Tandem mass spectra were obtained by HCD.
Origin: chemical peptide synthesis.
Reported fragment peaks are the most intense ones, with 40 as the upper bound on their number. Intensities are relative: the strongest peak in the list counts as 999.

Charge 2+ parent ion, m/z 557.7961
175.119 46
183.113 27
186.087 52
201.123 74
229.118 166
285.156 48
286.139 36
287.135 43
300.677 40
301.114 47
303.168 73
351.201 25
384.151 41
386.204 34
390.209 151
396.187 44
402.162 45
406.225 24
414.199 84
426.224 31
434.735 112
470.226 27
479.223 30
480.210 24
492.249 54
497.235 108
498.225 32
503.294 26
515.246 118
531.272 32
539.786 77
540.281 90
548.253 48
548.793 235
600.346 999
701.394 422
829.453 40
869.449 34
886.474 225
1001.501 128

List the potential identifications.
LDGQTPISQR
ID confidence: 0.99

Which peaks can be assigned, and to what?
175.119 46 y1
183.113 27 n/a
186.087 52 int(GQ)
201.123 74 a2
229.118 166 b2
285.156 48 n/a
286.139 36 b3
287.135 43 int(GQT)
300.677 40 y5++
301.114 47 int(DGQ)
303.168 73 n/a
351.201 25 y6++
384.151 41 n/a
386.204 34 a4
390.209 151 y3
396.187 44 b4-H2O
402.162 45 int(DGQT)
406.225 24 y7-H2O++
414.199 84 b4
426.224 31 n/a
434.735 112 y8-H2O++
470.226 27 n/a
479.223 30 n/a
480.210 24 n/a
492.249 54 y9-H2O++
497.235 108 b5-H2O
498.225 32 n/a
503.294 26 y4
515.246 118 b5
531.272 32 n/a
539.786 77 n/a
540.281 90 n/a
548.253 48 n/a
548.793 235 p-H2O++
600.346 999 y5
701.394 422 y6
829.453 40 y7
869.449 34 y8-NH3
886.474 225 y8
1001.501 128 y9

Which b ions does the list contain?
b2, b3, b4 and b5.

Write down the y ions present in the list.
y1, y3, y4, y5, y6, y7, y8 and y9.

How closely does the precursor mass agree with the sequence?
m/z calculated: 557.7962. Resulting error: -0.2 ppm.